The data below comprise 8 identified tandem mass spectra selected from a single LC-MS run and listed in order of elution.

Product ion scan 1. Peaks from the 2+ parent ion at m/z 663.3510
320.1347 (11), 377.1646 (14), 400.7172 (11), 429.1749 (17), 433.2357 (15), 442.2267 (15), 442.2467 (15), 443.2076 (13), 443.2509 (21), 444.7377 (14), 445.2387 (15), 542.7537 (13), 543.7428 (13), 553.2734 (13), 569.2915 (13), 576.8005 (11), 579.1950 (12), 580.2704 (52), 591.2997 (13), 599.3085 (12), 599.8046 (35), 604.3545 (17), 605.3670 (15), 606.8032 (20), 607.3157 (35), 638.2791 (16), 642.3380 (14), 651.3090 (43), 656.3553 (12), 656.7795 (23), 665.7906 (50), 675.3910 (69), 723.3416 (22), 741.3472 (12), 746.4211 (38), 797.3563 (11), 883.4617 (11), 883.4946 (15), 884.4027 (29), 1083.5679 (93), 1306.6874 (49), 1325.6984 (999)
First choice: IEAEHAAGRPFK (confident)
Peaks accounted for:
- 604.3545: y5
- 675.3910: y6
- 746.4211: y7
- 883.4946: y8
- 442.2467: y8^2
- 1083.5679: y10
- 606.8032: y11^2
- 443.2076: b4
- 580.2704: b5
- 651.3090: b6
- 1325.6984: parent

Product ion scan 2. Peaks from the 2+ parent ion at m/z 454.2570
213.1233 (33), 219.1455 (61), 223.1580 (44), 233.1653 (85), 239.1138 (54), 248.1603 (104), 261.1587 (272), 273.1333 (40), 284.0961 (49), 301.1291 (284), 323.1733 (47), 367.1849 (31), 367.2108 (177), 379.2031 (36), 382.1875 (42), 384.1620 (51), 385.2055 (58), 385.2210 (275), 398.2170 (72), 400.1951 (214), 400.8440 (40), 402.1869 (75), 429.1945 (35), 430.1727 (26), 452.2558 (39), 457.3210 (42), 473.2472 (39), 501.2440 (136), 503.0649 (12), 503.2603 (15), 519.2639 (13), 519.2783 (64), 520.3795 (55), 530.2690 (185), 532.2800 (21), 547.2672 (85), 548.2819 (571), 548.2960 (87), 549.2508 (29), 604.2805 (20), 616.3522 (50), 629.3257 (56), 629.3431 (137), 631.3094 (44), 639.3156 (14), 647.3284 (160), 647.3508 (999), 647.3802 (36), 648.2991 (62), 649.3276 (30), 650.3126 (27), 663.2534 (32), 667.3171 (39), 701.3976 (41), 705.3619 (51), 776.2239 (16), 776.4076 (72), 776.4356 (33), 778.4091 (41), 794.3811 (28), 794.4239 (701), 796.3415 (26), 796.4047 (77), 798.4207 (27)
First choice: LFVYHTK (confident)
Peaks accounted for:
- 248.1603: y2
- 385.2210: y3
- 548.2819: y4
- 647.3508: y5
- 794.4239: y6
- 261.1587: b2
- 367.2108: y3-H2O
- 530.2690: y4-H2O
- 629.3431: y5-H2O
- 776.4076: y6-H2O
- 233.1653: a2
- 239.1138: int(HT)
- 273.1333: int(YH-CO)
- 301.1291: int(YH)
- 400.1951: int(VYH)
- 501.2440: int(VYHT)
- 547.2672: int(FVYH)

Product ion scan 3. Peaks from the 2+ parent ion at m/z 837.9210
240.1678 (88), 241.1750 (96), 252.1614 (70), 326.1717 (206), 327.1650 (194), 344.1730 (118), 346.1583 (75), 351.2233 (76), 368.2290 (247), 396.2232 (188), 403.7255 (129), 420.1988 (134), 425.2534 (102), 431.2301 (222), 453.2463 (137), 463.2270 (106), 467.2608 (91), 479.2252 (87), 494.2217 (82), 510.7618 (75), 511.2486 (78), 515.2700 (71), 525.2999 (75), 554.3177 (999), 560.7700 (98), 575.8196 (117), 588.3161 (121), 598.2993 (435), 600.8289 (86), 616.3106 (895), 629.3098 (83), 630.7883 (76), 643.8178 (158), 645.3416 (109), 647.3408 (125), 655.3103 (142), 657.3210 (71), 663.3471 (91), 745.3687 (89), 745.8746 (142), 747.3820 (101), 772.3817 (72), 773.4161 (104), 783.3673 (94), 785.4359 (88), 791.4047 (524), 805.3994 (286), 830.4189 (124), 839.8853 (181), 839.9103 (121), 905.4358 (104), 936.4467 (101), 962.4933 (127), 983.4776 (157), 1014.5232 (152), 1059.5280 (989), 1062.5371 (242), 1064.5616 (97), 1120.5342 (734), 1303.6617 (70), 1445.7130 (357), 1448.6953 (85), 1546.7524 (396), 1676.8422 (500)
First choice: GAGPIGYPGSAEVVNMR (confident)
Peaks accounted for:
- 420.1988: y3
- 747.3820: y6
- 905.4358: y8
- 1059.5280: y10
- 745.3687: y14^2
- 1546.7524: y15
- 396.2232: b5
- 453.2463: b6
- 616.3106: b7
- 598.2993: b7-H2O
- 368.2290: a5
- 588.3161: a7
- 431.2301: int(PIGY)
- 745.8746: y14^2 iso1

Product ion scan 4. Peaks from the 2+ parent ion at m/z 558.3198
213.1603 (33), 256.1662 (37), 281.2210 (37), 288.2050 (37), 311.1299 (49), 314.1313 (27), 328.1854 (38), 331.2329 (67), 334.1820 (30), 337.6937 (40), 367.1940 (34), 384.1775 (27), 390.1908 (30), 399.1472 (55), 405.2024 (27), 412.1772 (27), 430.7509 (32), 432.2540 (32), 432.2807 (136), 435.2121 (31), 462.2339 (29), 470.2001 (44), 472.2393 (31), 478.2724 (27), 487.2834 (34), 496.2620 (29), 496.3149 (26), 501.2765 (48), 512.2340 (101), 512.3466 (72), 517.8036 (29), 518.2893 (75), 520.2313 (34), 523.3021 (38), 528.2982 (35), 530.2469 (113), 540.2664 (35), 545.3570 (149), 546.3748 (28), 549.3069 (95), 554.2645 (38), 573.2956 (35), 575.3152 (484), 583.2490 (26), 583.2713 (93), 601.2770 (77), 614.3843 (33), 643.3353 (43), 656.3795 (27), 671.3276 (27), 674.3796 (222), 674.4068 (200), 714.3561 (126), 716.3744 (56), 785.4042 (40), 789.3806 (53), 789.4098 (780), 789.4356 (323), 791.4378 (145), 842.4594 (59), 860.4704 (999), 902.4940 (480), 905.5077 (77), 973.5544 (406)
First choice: AALADELTALK (confident)
Peaks accounted for:
- 331.2329: y3
- 432.2807: y4
- 674.4068: y6
- 789.4356: y7
- 860.4704: y8
- 973.5544: y9
- 487.2834: y9^2
- 256.1662: b3
- 785.4042: b8
- 842.4594: y8-H2O
- 478.2724: y9-H2O^2
- 549.3069: parent-H2O^2
Another precursor seems to contribute: LVLDVGITER, charge 2, m/z 557.82; its peaks: b2 213.1603, y4 518.2893, y5 575.3152, y6 674.3796, y7 789.4098, y8 902.4940

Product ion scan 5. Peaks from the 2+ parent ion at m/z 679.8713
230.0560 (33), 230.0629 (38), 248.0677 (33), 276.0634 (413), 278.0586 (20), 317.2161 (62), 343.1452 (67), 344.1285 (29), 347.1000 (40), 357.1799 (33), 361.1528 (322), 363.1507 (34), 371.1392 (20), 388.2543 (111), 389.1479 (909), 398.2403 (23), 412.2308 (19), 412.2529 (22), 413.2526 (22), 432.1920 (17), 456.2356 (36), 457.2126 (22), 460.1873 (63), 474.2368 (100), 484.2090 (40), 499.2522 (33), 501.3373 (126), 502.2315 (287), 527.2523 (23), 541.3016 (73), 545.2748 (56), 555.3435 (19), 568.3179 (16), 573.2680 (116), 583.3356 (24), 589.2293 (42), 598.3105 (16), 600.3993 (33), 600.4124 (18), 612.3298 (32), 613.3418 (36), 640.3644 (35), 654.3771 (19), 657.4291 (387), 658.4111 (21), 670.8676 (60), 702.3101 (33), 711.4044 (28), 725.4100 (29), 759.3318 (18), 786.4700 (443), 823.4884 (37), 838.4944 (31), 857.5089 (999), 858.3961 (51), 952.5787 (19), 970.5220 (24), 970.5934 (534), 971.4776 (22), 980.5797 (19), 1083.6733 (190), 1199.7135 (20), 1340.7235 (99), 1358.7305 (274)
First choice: C[Carbamidomethyl]DIIAEGVIAAVK (confident)
Peaks accounted for:
- 317.2161: y3
- 388.2543: y4
- 501.3373: y5
- 657.4291: y7
- 786.4700: y8
- 857.5089: y9
- 970.5934: y10
- 1083.6733: y11
- 276.0634: b2
- 389.1479: b3
- 502.2315: b4
- 573.2680: b5
- 702.3101: b6
- 759.3318: b7
- 858.3961: b8
- 971.4776: b9
- 952.5787: y10-H2O
- 371.1392: b3-H2O
- 248.0677: a2
- 361.1528: a3
- 474.2368: a4
- 545.2748: a5
- 670.8676: parent-H2O^2
- 1358.7305: parent

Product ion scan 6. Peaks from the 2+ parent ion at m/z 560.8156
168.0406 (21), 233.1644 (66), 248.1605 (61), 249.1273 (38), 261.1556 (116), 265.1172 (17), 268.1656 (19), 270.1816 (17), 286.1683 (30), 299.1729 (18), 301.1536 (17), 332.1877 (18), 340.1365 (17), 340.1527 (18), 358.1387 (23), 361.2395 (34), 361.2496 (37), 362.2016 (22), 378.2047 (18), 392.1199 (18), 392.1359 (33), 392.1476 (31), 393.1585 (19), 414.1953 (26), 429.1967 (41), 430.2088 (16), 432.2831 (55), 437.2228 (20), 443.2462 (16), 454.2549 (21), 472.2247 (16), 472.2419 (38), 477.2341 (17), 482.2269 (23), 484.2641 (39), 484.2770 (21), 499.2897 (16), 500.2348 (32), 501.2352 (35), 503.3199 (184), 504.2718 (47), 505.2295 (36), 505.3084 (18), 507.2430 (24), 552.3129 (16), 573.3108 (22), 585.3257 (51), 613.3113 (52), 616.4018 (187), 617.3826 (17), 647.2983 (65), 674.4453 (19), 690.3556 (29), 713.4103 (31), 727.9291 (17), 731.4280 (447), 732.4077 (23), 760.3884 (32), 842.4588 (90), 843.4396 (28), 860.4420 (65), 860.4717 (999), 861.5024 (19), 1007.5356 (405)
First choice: LFEDLAALTK (confident)
Peaks accounted for:
- 248.1605: y2
- 361.2395: y3
- 432.2831: y4
- 503.3199: y5
- 616.4018: y6
- 731.4280: y7
- 860.4717: y8
- 1007.5356: y9
- 504.2718: y9^2
- 261.1556: b2
- 505.2295: b4
- 760.3884: b7
- 713.4103: y7-H2O
- 842.4588: y8-H2O
- 843.4396: y8-NH3
- 233.1644: a2
- 362.2016: a3
- 477.2341: a4
- 392.1476: int(FED)
- 429.1967: int(EDLA)

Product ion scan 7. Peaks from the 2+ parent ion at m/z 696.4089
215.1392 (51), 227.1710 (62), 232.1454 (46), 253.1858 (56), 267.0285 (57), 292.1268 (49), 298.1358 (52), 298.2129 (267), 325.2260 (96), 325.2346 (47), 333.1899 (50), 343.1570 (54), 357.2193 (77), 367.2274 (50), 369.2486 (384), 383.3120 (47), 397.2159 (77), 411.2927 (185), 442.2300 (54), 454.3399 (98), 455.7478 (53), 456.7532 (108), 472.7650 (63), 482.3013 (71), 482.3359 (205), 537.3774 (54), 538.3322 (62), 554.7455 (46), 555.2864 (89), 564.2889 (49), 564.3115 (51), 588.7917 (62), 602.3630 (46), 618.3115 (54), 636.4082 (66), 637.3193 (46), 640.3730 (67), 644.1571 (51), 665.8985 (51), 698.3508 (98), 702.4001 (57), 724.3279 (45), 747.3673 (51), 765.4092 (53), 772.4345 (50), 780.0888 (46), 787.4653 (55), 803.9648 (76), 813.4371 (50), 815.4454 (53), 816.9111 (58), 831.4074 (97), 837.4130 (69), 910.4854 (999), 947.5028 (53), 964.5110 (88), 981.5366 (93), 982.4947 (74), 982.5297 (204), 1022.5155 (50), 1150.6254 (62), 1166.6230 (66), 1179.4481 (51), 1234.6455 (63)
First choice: LLALAPWNRPAVA (confident)
Peaks accounted for:
- 357.2193: y4
- 813.4371: y7
- 910.4854: y8
- 455.7478: y8^2
- 981.5366: y9
- 227.1710: b2
- 298.2129: b3
- 411.2927: b4
- 482.3359: b5
- 602.3630: b11^2
- 964.5110: y9-NH3
- 454.3399: a5
- 369.2486: int(LALA)
Another precursor seems to contribute: GGEVVLIDEFTGR, charge 2, m/z 696.36; its peaks: y3 333.1899, b5 442.2300, y6 724.3279, y7 837.4130

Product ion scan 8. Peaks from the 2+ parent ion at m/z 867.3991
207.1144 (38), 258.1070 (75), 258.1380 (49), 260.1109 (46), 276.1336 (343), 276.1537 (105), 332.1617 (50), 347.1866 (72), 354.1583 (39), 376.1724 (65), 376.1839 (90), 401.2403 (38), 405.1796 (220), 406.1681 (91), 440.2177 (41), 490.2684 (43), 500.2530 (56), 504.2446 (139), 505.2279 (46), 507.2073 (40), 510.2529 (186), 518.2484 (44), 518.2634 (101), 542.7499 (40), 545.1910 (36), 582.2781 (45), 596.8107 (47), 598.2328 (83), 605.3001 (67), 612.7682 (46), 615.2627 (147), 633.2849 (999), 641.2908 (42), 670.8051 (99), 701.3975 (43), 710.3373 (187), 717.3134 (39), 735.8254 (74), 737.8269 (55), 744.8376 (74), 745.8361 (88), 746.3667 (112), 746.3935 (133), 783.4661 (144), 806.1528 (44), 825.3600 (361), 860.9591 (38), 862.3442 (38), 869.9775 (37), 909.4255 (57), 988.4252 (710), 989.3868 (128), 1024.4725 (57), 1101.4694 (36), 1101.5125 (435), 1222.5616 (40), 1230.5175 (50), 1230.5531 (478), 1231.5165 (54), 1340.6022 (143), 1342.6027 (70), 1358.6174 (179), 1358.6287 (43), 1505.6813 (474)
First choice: DIFQEIYDAEYAEK (confident)
Peaks accounted for:
- 276.1537: y2
- 347.1866: y3
- 510.2529: y4
- 710.3373: y6
- 825.3600: y7
- 988.4252: y8
- 1101.5125: y9
- 1230.5531: y10
- 1358.6174: y11
- 1505.6813: y12
- 376.1839: b3
- 504.2446: b4
- 633.2849: b5
- 746.3667: b6
- 909.4255: b7
- 1024.4725: b8
- 542.7499: y9-NH3^2
- 1340.6022: y11-H2O
- 670.8051: y11-H2O^2
- 744.8376: y12-NH3^2
- 258.1070: int(QE)
- 276.1336: int(FQ)
- 518.2634: int(IFQE)

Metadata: The sample comes from Caulobacter vibrioides NA1000. Conditions of this sample: strain: NA1000; medium: PYE. The proteins underwent trypsin digestion. The measurements were made on timsTOF Pro.